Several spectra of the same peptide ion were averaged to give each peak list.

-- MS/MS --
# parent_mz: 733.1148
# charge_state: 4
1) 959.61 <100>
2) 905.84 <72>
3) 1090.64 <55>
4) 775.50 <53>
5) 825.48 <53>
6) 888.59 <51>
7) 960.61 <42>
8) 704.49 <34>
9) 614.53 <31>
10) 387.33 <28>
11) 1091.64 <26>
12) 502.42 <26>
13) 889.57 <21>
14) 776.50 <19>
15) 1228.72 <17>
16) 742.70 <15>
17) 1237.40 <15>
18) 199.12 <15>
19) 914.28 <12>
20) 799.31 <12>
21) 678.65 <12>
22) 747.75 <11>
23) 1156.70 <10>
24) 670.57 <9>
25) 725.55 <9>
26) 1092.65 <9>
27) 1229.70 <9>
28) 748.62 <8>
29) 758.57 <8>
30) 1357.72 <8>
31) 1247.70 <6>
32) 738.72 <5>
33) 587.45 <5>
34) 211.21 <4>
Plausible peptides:
- SQIQTFLDHHGGPGVQHMALASDDVLR (very strong)
Molecular formula: C126H197N39O40S
Calculated monoisotopic mass: 2928.4301 Da
Cleavages seen: 11 of 26
Residues whose order the peaks leave open: S1-Q2, I3-Q4, T5-G14, Q16-H17, S22-D23, V25-R27
Peak identities: b2-NH3 = 199.12, y3 = 387.33, y4 = 502.42, y12²⁺ = 678.65, y6 = 704.49, b14²⁺ = 738.72, y21³⁺ or b21³⁺ = 742.70, y14-H2O²⁺ = 747.75, y7-NH3 = 758.57, y7 = 775.50, y7+i = 776.50, y23³⁺ = 825.48, y8 = 888.59, y8+i = 889.57, y25³⁺ = 905.84, y9 = 959.61, y9+i = 960.61, y10 = 1090.64, y10+i = 1091.64, y23²⁺ = 1237.40, b11-NH3 = 1247.70, y25²⁺ = 1357.72

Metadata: Biological source: Zea mays. Fragmentation = HCD. Low-resolution MS/MS; allow 0.5 m/z on fragment masses.